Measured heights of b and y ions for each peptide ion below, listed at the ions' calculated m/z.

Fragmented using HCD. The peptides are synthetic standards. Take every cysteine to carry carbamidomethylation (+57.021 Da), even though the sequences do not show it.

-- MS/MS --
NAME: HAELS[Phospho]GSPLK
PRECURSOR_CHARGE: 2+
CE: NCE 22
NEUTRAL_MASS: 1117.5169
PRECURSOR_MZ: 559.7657
# M/Z, rel. int., Annotation
147.113, 27, y1
209.103, 100, b2
338.146, 18, b3
357.250, 48, y3
451.230, 17, b4
668.302, 17, y6
781.386, 24, y7
910.428, 60, y8
972.419, 24, b9
981.465, 52, y9

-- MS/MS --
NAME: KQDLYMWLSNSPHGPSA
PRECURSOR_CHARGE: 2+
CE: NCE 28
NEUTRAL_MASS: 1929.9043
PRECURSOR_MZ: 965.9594
# M/Z, rel. int., Annotation
257.161, 3, b2
274.140, 5, y3
331.161, 6, y4
372.188, 7, b3
468.220, 6, y5
485.272, 6, b4
565.273, 17, y6
648.335, 9, b5
652.305, 7, y7
683.827, 1, b11++
766.348, 4, y8
779.376, 9, b6
780.369, 2, y14++
800.882, 8, b13++
829.393, 8, b14++
853.380, 20, y9
901.912, 2, y16++
921.436, 3, b16++
966.464, 100, y10
1078.539, 7, b8
1152.543, 13, y11
1165.571, 2, b9
1279.614, 1, b10
1283.584, 8, y12
1366.646, 2, b11
1446.647, 3, y13

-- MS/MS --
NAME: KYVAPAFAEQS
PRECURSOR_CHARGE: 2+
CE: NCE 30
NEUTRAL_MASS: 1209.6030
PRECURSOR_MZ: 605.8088
# M/Z, rel. int., Annotation
106.050, 14, y1
234.108, 52, y2
280.166, 2, b5++
292.166, 5, b2
315.684, 3, b6++
363.151, 7, y3
389.218, 20, b7++
391.234, 30, b3
424.737, 22, b8++
434.188, 5, y4
462.271, 73, b4
489.258, 10, b9++
553.287, 2, b10++
581.257, 3, y5
630.361, 60, b6
749.346, 26, y7
777.429, 100, b7
820.384, 6, y8
848.466, 87, b8
977.509, 68, b9
1105.568, 5, b10

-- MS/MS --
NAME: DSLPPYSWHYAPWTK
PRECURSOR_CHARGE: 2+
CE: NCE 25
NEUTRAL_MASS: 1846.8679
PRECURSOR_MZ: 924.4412
# M/Z, rel. int., Annotation
203.066, 1, b2
248.160, 2, y2
316.150, 1, b3
413.203, 1, b4
531.293, 7, y4
602.330, 2, y5
718.343, 3, y11++
765.393, 2, y6
766.870, 100, y12++
823.412, 4, y13++
866.928, 2, y14++
902.452, 2, y7
1083.489, 1, b9
1088.531, 2, y8
1175.563, 3, y9
1246.553, 2, b10
1317.590, 4, b11
1435.679, 7, y11
1532.732, 8, y12

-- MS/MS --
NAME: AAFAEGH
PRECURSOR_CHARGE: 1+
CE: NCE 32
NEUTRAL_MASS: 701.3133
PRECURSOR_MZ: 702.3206
# M/Z, rel. int., Annotation
143.081, 3, b2
156.077, 93, y1
213.098, 100, y2
290.150, 38, b3
342.141, 38, y3
361.187, 13, b4
413.178, 30, y4
490.230, 2, b5
547.251, 3, b6
560.246, 23, y5
631.283, 7, y6

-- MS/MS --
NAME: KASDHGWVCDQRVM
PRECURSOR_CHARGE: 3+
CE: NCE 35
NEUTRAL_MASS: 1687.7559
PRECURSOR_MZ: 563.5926
# M/Z, rel. int., Annotation
150.058, 14, y1
249.127, 7, y2
270.132, 13, b5++
298.643, 5, b6++
391.683, 21, b7++
402.198, 10, b4
405.228, 8, y3
533.286, 100, y4
539.257, 11, b5
596.279, 28, b6
644.290, 9, y10++
648.313, 31, y5
780.838, 19, y13++
782.358, 16, b7
808.344, 95, y6
907.412, 52, y7
1093.492, 11, y8
1150.513, 22, y9

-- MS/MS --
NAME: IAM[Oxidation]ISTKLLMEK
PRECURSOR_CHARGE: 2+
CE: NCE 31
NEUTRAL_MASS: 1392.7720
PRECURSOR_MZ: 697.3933
# M/Z, rel. int., Annotation
147.113, 64, y1
185.128, 44, b2
276.155, 27, y2
332.164, 97, b3
407.196, 30, y3
445.248, 9, b4
475.273, 10, y8++
520.280, 18, y4
531.815, 10, y9++
605.333, 79, y10++
633.364, 33, y5
640.851, 100, y11++
761.459, 18, y6
862.507, 25, y7
874.507, 16, b8
949.539, 99, y8
987.591, 12, b9
1062.623, 62, y9
1118.631, 15, b10
1209.658, 16, y10
1280.695, 8, y11

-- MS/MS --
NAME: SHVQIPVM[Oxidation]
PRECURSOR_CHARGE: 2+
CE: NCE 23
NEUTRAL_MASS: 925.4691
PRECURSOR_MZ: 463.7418
# M/Z, rel. int., Annotation
166.053, 99, y1
225.098, 5, b2
265.122, 11, y2
283.158, 2, b5++
324.167, 9, b3
331.685, 18, b6++
362.174, 84, y3
381.219, 3, b7++
452.225, 33, b4
475.258, 4, y4
565.309, 100, b5
603.317, 1, y5
662.362, 6, b6
761.430, 64, b7

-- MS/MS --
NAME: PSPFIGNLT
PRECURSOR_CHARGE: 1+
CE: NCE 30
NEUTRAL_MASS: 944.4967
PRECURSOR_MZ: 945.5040
# M/Z, rel. int., Annotation
185.092, 19, b2
282.145, 11, b3
429.213, 96, b4
517.298, 19, y5
542.297, 46, b5
599.319, 29, b6
713.362, 32, b7
761.419, 100, y7
826.446, 38, b8
848.451, 8, y8

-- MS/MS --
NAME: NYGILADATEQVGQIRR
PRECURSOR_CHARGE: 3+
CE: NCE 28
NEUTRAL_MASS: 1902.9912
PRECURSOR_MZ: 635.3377
# M/Z, rel. int., Annotation
175.119, 2, y1
278.114, 21, b2
335.135, 19, b3
448.219, 4, b4
543.804, 2, y9++
579.323, 16, y10++
636.836, 12, y11++
672.355, 30, y12++
728.897, 66, y13++
785.439, 15, y14++
813.950, 100, y15++
895.481, 4, y16++